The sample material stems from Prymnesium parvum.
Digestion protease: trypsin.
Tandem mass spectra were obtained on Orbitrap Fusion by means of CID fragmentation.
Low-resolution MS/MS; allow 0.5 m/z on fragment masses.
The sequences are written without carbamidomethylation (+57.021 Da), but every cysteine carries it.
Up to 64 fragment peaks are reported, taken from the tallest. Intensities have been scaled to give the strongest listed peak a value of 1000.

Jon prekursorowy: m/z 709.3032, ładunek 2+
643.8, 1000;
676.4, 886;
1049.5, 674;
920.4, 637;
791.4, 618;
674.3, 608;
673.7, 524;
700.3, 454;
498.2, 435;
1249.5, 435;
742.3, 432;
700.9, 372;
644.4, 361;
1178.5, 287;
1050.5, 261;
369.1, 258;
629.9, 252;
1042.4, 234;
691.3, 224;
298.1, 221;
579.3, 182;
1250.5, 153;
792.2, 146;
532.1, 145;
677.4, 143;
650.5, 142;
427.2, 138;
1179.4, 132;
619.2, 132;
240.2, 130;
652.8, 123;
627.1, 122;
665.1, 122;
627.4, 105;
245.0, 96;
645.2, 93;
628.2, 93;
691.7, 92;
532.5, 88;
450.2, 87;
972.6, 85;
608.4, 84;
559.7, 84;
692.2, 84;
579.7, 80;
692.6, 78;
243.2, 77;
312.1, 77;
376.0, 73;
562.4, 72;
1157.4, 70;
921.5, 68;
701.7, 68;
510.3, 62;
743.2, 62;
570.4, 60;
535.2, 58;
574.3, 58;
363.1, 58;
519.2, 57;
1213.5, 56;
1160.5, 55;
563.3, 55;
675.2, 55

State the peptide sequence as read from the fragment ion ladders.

Precursor: m/z 709.3032; charge: 2+; neutral mass: 1416.592 Da.

With water plus a proton (19.018) as the starting point, the y ladder from the C-terminus reads:
y(n) 532.1: +513.1 = an open gap
y(n) 619.2: +87.1 = S
y(n) 676.4: +57.2 = G
y(n) 791.4: +115.0 = D
y(n) 920.4: +129.0 = E
y(n) 1049.5: +129.1 = E
y(n) 1178.5: +129.0 = E
y(n) 1249.5: +71.0 = A
Step from the final y ion to the whole peptide (MH+): 168.1 = a gap that fits A + P (order open)

Series: b; read from: N-terminus; start: a proton (1.007):
b(n) 240.2: +239.2 = an open gap
b(n) 369.1: +128.9 = E
b(n) 498.2: +129.1 = E
b(n) 627.1: +128.9 = E
b(n) 742.3: +115.2 = D
b(n) 1042.4: +300.1 = a gap that fits H + Y, or N + W (order open)
b(n) 1157.4: +115.0 = D
The gap from the last b ion to the whole peptide (MH+, less water) is 242.2, which corresponds to a gap that fits E + L/I, or K/Q + N (order open)

From b 1042.4, y 532.1 and the neutral mass: 155.9 = R

Putting the steps together: [gap 168.1]AEEEDGSRD[gap 242.2]. This is not a full sequence.

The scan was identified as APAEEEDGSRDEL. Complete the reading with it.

The gap of 168.1 is AP, calculated 168.090.
The gap of 242.2 is EL, calculated 242.127.
Calculated mass 1416.600 Da; observed 1416.592 Da.

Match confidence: very high
Matched peaks: 532.1 y4, 619.2 y5, 676.4 y6, 791.4 y7, 920.4 y8, 1049.5 y9, 1178.5 y10, 1249.5 y11, 673.7 y12²⁺, 240.2 b3, 369.1 b4, 498.2 b5, 627.1 b6, 742.3 b7, 1042.4 b10, 1157.4 b11, 579.3 b11²⁺, 643.8 b12²⁺, 243.2 y2-H2O, 1160.5 y10-H2O, 700.3 precursor-H2O²⁺, 677.4 y6+i, 743.2 b7+i, 792.2 y7+i, 921.5 y8+i, 1050.5 y9+i, 1179.4 y10+i, 1250.5 y11+i